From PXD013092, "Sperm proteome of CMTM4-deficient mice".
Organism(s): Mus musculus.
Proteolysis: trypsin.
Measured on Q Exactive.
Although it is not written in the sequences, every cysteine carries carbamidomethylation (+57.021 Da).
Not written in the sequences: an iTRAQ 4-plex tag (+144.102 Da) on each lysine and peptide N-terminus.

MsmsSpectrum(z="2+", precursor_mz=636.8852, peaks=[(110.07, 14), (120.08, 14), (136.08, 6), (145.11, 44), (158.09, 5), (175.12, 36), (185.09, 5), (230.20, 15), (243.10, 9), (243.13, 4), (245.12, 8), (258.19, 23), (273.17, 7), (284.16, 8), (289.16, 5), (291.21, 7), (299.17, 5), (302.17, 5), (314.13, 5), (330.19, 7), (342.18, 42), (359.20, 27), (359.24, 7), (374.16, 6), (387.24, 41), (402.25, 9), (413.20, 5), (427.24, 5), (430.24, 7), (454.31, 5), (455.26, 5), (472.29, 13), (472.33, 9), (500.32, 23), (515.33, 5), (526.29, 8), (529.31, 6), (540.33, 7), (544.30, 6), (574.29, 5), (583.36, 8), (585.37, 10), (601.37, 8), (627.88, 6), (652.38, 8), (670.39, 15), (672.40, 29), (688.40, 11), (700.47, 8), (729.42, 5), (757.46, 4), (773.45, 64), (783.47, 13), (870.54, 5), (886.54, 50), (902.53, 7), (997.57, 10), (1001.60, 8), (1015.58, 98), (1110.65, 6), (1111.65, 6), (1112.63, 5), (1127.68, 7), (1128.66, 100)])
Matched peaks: 175.12 y1 +R | 359.20 y3 +PS | 472.29 y4 +L | 585.37 y5 +L | 672.40 y6 +S | 773.45 y7 +T | 886.54 y8 +I | 1015.58 y9 +E | 258.19 b1 +I | 387.24 b2 +E | 500.32 b3 +I | 601.37 b4 +T | 688.40 b5 +S | 158.09 y1-17 | 245.12 y2-17 | 342.18 y3-17 | 455.26 y4-17 | 997.57 y9-18 | 583.36 b4-18 | 670.39 b5-18 | 783.47 b6-18 | 230.20 a1 | 359.24 a2 | 472.33 a3 | 627.88 parent-18(2+) | 185.09 int(PS) | 243.13 int(EI) | 284.16 int(ITS-18) | 302.17 int(ITS) | 145.11 intact tag
Assignment: IEITSLLPSR
ID confidence: 99%
Could also be: none found
Modifications: only the fixed ones
Theoretical neutral mass: 1271.7571 Da
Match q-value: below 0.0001
Organism: Mus musculus
Precursor neutral mass: 1271.756 Da